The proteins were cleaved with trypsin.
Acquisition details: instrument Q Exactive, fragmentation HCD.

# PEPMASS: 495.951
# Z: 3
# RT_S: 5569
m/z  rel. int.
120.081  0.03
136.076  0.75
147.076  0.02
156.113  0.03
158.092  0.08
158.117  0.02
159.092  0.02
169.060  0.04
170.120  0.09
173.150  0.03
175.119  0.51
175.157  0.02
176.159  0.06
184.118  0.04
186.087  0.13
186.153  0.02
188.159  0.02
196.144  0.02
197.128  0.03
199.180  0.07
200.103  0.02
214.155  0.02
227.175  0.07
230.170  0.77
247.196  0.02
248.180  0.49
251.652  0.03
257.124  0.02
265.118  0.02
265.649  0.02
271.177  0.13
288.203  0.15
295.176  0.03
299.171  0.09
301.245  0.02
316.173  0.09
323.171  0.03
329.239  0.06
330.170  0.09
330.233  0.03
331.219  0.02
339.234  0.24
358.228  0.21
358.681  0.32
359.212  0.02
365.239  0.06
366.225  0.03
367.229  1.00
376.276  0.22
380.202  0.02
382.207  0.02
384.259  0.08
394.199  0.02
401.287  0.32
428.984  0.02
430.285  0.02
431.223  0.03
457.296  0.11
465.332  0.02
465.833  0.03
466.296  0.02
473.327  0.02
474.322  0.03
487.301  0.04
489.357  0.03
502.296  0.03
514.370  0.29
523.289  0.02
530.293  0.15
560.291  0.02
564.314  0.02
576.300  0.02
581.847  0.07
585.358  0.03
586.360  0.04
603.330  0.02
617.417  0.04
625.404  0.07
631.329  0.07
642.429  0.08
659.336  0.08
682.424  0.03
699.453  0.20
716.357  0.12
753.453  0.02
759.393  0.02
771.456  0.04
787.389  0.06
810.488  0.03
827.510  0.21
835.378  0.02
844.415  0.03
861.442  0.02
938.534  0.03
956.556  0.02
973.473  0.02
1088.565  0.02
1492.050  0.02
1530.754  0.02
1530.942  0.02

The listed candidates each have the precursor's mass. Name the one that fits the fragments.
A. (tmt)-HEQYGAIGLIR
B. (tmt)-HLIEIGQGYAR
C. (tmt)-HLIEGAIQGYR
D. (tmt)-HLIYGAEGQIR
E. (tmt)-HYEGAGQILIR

Which one? E, (tmt)-HYEGAGQILIR.

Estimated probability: 99%
Assigned peaks:
| m/z | ion |
|---|---|
| 136.076 | imm. Y |
| 158.092 | y1-NH3 |
| 175.119 | y1 |
| 184.118 | b1++ |
| 186.087 | GQ internal |
| 199.180 | IL-CO internal |
| 227.175 | IL internal |
| 230.170 | intact tag |
| 257.124 | AGQ internal |
| 265.649 | b2++ |
| 271.177 | y2-NH3 |
| 288.203 | y2 |
| 299.171 | GQI internal |
| 330.170 | b3++ |
| 339.234 | a1 |
| 358.681 | b4++ |
| 367.229 | b1 |
| 384.259 | y3-NH3 |
| 394.199 | b5++ |
| 401.287 | y3 |
| 502.296 | a2 |
| 514.370 | y4 |
| 530.293 | b2 |
| 625.404 | y5-NH3 |
| 642.429 | y5 |
| 659.336 | b3 |
| 682.424 | y6-NH3 |
| 699.453 | y6 |
| 716.357 | b4 |
| 759.393 | a5 |
| 787.389 | b5 |
| 810.488 | y8-NH3 |
| 827.510 | y8 |
| 844.415 | b6 |
| 938.534 | y9-H2O |
| 956.556 | y9 |